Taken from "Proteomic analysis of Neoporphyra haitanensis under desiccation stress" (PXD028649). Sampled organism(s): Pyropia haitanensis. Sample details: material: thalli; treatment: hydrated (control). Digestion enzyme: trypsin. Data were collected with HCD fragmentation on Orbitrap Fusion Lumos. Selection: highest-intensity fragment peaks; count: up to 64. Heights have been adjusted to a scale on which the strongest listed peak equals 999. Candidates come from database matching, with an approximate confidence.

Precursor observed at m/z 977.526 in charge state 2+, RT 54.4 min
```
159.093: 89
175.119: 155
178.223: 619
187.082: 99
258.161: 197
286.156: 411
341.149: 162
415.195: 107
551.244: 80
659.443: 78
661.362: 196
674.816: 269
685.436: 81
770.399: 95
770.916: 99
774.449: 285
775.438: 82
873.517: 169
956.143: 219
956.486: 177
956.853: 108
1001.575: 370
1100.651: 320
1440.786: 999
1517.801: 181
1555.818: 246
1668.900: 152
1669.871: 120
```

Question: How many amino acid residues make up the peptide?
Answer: The peptide has 17 residues.

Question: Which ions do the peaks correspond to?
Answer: 175.119 is y1 | 661.362 is y6 | 774.449 is y7 | 873.517 is y8 | 1001.575 is y9 | 1100.651 is y10 | 1440.786 is y13 | 1555.818 is y14 | 1668.900 is y15 | 286.156 is b2 | 258.161 is a2 | 341.149 is int PNE | 159.093 is Imm-W

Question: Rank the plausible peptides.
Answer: VWLDPNEVQVITLANSR (almost certain)

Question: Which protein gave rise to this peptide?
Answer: Uncharacterized protein (I4F81_006937, A0ACC3C2N2, Pyropia yezoensis), residues 22 to 38.

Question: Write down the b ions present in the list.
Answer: b2.